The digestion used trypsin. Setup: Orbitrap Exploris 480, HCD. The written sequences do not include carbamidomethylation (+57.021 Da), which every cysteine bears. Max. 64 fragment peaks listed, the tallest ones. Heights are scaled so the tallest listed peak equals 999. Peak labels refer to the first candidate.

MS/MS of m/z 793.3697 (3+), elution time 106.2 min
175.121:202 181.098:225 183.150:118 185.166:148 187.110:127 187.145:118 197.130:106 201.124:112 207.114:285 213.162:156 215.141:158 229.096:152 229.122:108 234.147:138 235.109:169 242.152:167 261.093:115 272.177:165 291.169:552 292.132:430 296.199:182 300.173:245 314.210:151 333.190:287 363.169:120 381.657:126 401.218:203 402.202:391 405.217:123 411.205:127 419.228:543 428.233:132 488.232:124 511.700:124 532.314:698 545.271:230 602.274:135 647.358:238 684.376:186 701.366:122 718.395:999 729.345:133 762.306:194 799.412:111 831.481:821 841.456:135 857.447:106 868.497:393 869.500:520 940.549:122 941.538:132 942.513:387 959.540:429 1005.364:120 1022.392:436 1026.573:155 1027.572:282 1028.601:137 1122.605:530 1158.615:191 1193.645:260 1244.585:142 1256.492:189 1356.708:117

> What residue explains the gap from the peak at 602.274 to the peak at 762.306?
A residue mass of 160.031, that of cysteine (C) with carbamidomethylation, matches the observed gap of 160.032.

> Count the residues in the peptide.
Residue count: 19.

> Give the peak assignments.
207.114 int. YA-CO | 229.096 b2 | 234.147 y2 | 235.109 int. YA | 242.152 int. QL | 261.093 int. ME | 272.177 int. LW-CO | 291.169 y3 | 292.132 int. YQ | 300.173 int. LW | 363.169 int. AYQ | 381.657 b6++ | 401.218 y4-H2O | 402.202 y4-NH3 | 405.217 int. YQL | 419.228 y4 | 428.233 int. QLW | 488.232 b4 | 511.700 b8++ | 532.314 y5 | 602.274 b5 | 701.366 y6-NH3 | 718.395 y6 | 762.306 b6 | 831.481 y7 | 941.538 y8-H2O | 942.513 y8-NH3 | 959.540 y8 | 1005.364 b8-NH3 | 1022.392 b8 | 1122.605 y9 | 1193.645 y10 | 1256.492 b10 | 1356.708 y11

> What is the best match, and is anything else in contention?
NNKMNCMEYAYQLWLQGSK
Reliability: near certain

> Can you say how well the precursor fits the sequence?
The error is +9.2 ppm, given a calculated m/z of 793.3624.

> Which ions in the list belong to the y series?
y2, y3, y4, y5, y6, y7, y8, y9, y10 and y11.

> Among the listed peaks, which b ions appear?
b2, b4, b5, b6, b8 and b10.

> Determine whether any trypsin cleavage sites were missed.
Count: 1. Location: after K3.